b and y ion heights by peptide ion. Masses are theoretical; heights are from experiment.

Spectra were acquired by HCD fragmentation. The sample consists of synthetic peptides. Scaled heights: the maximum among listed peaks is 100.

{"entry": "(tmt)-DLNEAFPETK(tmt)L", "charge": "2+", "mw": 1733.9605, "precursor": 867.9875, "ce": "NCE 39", "mass_to_charge": [345.197, 458.281, 489.360, 572.324, 590.407, 701.367, 719.450, 772.404, 802.440, 816.503, 919.472, 963.571, 1034.608, 1145.568, 1163.651, 1246.615, 1277.694], "height": [100, 26, 20, 39, 35, 78, 5, 77, 5, 83, 42, 17, 11, 5, 4, 2, 3], "ann": ["b1", "b2", "y2", "b3", "y3", "b4", "y4", "b5", "b10(2+)", "y5", "b6", "y6", "y7", "b8", "y8", "b9", "y9"]}

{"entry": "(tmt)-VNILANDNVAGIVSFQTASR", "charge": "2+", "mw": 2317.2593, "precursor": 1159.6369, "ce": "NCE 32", "mass_to_charge": [175.119, 262.151, 329.239, 333.188, 434.236, 443.282, 556.366, 562.294, 669.450, 709.363, 740.487, 796.395, 854.530, 895.463, 969.557, 1008.547, 1065.569, 1083.600, 1136.606, 1182.668, 1235.674, 1253.705, 1310.727, 1349.717, 1423.811, 1464.744, 1522.879, 1578.787, 1649.824, 1762.908], "height": [15, 8, 63, 9, 11, 67, 92, 12, 100, 11, 49, 35, 20, 31, 66, 8, 31, 17, 41, 27, 10, 14, 9, 44, 8, 11, 9, 20, 19, 9], "ann": ["y1", "y2", "b1", "y3", "y4", "b2", "b3", "y5", "b4", "y6", "b5", "y7", "b6", "y8", "b7", "y9", "y10", "b8", "y11", "b9", "y12", "b10", "b11", "y13", "b12", "y14", "b13", "y15", "y16", "y17"]}

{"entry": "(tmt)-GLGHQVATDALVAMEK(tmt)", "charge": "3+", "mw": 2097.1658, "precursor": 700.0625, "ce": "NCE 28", "mass_to_charge": [318.683, 361.711, 376.276, 411.245, 446.764, 497.288, 505.318, 554.801, 590.320, 594.356, 636.359, 646.862, 696.396, 707.396, 722.415, 731.914, 806.464, 821.483, 892.520, 919.548, 990.586, 1105.612, 1206.660, 1277.697, 1292.716], "height": [1, 16, 14, 14, 16, 5, 19, 32, 100, 5, 31, 57, 35, 61, 3, 17, 26, 3, 3, 9, 3, 3, 4, 5, 3], "ann": ["y3(2+)", "b5(2+)", "y1", "b6(2+)", "b7(2+)", "b8(2+)", "y2", "b9(2+)", "b10(2+)", "b4", "y3", "b11(2+)", "b12(2+)", "y4", "b5", "b13(2+)", "y5", "b6", "b7", "y6", "y7", "y8", "y9", "y10", "b11"]}

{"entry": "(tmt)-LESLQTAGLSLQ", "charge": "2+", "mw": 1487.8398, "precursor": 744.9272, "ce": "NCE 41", "mass_to_charge": [147.076, 260.160, 343.254, 472.297, 559.329, 672.413, 800.472, 901.519, 972.556, 1029.578, 1142.662, 1229.694], "height": [73, 19, 20, 37, 83, 100, 92, 36, 25, 67, 8, 3], "ann": ["y1", "y2", "b1", "b2", "b3", "b4", "b5", "b6", "b7", "b8", "b9", "b10"]}

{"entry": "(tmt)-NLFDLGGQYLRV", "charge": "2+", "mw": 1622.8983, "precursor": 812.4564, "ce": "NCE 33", "mass_to_charge": [274.187, 344.213, 387.271, 457.297, 550.335, 604.366, 678.393, 719.393, 735.415, 753.917, 792.436, 832.477, 889.498, 905.520, 946.520, 1020.547, 1074.578, 1167.616, 1237.641, 1280.700, 1350.725], "height": [5, 39, 2, 28, 4, 20, 2, 100, 5, 29, 18, 20, 8, 93, 7, 15, 21, 22, 7, 16, 4], "ann": ["y2", "b1", "y3", "b2", "y4", "b3", "y5", "b4", "y6", "b11(2+)", "y7", "b5", "b6", "y8", "b7", "y9", "b8", "y10", "b9", "y11", "b10"]}

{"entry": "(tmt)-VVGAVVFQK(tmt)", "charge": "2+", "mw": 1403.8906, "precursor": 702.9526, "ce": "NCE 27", "mass_to_charge": [329.239, 376.276, 428.307, 485.328, 504.334, 556.366, 651.403, 655.434, 750.471, 754.502, 849.540, 901.571, 920.577, 977.598, 1029.629, 1076.667], "height": [100, 33, 72, 17, 22, 36, 60, 57, 57, 49, 28, 20, 12, 50, 12, 71], "ann": ["b1", "y1", "b2", "b3", "y2", "b4", "y3", "b5", "y4", "b6", "y5", "b7", "y6", "y7", "b8", "y8"]}

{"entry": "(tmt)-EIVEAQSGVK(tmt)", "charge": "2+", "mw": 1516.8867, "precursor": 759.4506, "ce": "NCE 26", "mass_to_charge": [359.213, 376.276, 472.297, 475.344, 532.366, 571.365, 619.398, 700.408, 747.456, 771.445, 818.493, 899.504, 947.536, 986.536, 1043.557, 1046.604, 1142.625, 1159.688], "height": [92, 94, 100, 15, 44, 91, 70, 95, 51, 59, 96, 50, 92, 32, 24, 84, 55, 57], "ann": ["b1", "y1", "b2", "y2", "y3", "b3", "y4", "b4", "y5", "b5", "y6", "b6", "y7", "b7", "b8", "y8", "b9", "y9"]}

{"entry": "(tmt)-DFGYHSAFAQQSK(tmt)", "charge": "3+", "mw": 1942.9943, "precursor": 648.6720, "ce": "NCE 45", "mass_to_charge": [345.197, 376.276, 425.208, 463.308, 468.724, 492.266, 504.243, 549.287, 591.366, 712.350, 719.425, 790.462, 849.409, 936.441, 937.530], "height": [23, 22, 20, 30, 20, 15, 4, 72, 13, 100, 5, 6, 4, 2, 2], "ann": ["b1", "y1", "b5(2+)", "y2", "b6(2+)", "b2", "b7(2+)", "b3", "y3", "b4", "y4", "y5", "b5", "b6", "y6"]}

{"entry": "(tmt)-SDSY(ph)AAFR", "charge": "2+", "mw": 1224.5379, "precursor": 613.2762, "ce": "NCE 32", "mass_to_charge": [175.119, 317.202, 322.187, 393.224, 432.229, 464.262, 519.261, 762.291, 794.323, 833.328, 904.365, 909.350, 1051.433], "height": [100, 14, 27, 7, 59, 5, 7, 15, 50, 39, 80, 15, 41], "ann": ["y1", "b1", "y2", "y3", "b2", "y4", "b3", "b4", "y6", "b5", "b6", "y7", "b7"]}

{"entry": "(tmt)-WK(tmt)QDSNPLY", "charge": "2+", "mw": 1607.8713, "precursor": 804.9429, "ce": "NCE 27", "mass_to_charge": [295.165, 392.218, 416.250, 506.261, 508.800, 552.316, 609.338, 657.864, 714.406, 773.507, 901.566, 1016.593, 1103.625, 1193.636, 1217.668], "height": [3, 19, 4, 2, 52, 6, 86, 48, 100, 3, 3, 8, 6, 6, 43], "ann": ["y2", "y3", "b1", "y4", "b4(2+)", "b5(2+)", "b6(2+)", "b7(2+)", "b8(2+)", "b2", "b3", "b4", "b5", "y8", "b6"]}

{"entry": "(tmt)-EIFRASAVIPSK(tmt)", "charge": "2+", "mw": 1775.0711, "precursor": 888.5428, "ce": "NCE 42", "mass_to_charge": [359.213, 376.276, 463.308, 472.297, 502.790, 552.324, 560.361, 608.866, 619.365, 673.445, 709.440, 772.513, 775.466, 843.550, 846.503, 933.536, 1001.619, 1004.573, 1103.641, 1216.725, 1400.810], "height": [61, 49, 11, 41, 6, 9, 100, 3, 22, 17, 7, 2, 15, 2, 3, 3, 2, 10, 14, 6, 4], "ann": ["b1", "y1", "y2", "b2", "b7(2+)", "b8(2+)", "y3", "b9(2+)", "b3", "y4", "y11(2+)", "y5", "b4", "y6", "b5", "b6", "y8", "b7", "b8", "b9", "b11"]}

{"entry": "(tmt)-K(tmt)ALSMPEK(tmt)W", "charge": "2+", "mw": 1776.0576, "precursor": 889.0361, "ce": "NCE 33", "mass_to_charge": [205.097, 562.355, 587.428, 608.362, 658.465, 771.549, 786.991, 788.450, 858.581, 919.491, 989.622, 1006.523, 1119.607, 1190.644, 1215.717], "height": [8, 36, 56, 7, 30, 29, 100, 98, 27, 23, 60, 28, 20, 31, 21], "ann": ["y1", "y2", "b1", "b7(2+)", "b2", "b3", "b8(2+)", "y4", "b4", "y5", "b5", "y6", "y7", "y8", "b7"]}